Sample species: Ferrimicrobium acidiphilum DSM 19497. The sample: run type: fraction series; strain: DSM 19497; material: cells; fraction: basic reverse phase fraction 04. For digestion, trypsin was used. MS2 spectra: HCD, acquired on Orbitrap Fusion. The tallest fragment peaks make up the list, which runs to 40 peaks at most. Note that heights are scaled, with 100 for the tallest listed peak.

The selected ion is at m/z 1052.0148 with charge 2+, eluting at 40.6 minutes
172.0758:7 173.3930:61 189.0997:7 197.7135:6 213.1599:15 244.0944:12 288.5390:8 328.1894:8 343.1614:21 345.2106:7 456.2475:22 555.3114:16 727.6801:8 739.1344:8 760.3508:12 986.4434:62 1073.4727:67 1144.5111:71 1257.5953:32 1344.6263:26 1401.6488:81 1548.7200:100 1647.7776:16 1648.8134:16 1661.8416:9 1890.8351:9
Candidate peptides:
1. LVDQVFGSLASPEYVC[+57.0215]YR - 99%
Mods: carbamidomethylation on C16
Theoretical neutral mass: 2102.0143 Da
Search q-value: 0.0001
Protein match: Uncharacterized protein (FEAC_06900, A0A0D8FWR4)
Position in protein: 136-153
Residues the ladder does not order: L1-V2, P12-E13, Y14-R18
Fragment annotation:
mz,ion
213.1599,b_2
244.0944,internal DQ
328.1894,b_3
343.1614,internal VDQ
456.2475,b_4
555.3114,b_5
760.3508,y_5
986.4434,y_7
1073.4727,y_8
1144.5111,y_9
1257.5953,y_10
1344.6263,y_11
1401.6488,y_12
1548.7200,y_13
1647.7776,y_14